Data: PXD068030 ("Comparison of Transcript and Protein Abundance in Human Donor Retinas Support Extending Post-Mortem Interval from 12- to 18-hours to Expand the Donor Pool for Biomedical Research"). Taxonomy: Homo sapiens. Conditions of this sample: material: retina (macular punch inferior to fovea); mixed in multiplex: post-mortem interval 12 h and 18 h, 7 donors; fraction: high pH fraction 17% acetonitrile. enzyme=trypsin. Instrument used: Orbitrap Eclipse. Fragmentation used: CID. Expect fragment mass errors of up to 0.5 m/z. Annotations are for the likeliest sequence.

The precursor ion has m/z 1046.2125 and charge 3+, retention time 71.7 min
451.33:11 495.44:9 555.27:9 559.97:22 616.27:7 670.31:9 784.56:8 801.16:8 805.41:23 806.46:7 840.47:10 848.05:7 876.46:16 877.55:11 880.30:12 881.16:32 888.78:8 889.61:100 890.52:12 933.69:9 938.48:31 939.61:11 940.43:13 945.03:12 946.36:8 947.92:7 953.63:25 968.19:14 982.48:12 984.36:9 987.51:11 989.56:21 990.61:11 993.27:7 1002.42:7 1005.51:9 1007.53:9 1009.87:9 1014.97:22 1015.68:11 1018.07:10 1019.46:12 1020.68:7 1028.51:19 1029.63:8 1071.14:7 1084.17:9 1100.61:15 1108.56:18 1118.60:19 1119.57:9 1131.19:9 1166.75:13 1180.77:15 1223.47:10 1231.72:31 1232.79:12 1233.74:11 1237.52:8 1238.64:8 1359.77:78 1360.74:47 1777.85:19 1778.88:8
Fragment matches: y1 at 451.33 | y5 at 938.48 | y7 at 1108.56 | y8 at 1237.52 | y11++ at 784.56 | y13 at 1777.85 | y13++ at 889.61 | y14++ at 953.63 | y15++ at 1009.87 | y17++ at 1131.19 | y18++ at 1166.75 | b5 at 805.41 | b6 at 876.46 | b7 at 989.56 | b7++ at 495.44 | b8 at 1118.60 | b8++ at 559.97 | b9 at 1231.72 | b9++ at 616.27 | b10 at 1359.77 | b16++ at 1014.97 | b6 isotope at 877.55 | y5 isotope at 939.61 | b7 isotope at 990.61 | b8 isotope at 1119.57 | b9 isotope at 1232.79 | b10 isotope at 1360.74 | y13 isotope at 1778.88
Peptide call: (+304.21)-TQDGVALEIQPLN(+0.98)SQEGIDNEEK(+304.21)
Probability: 0.75
Not ruled out: (+304.21)-TQDGVALEIQPLNSQ(+0.98)EGIDNEEK(+304.21) (prob. 0.15)
Protein match: Plasma membrane calcium-transporting ATPase 4 (ATP2B4, P23634) | Protein positions: 315-337 | Neutral mass: 3135.616 Da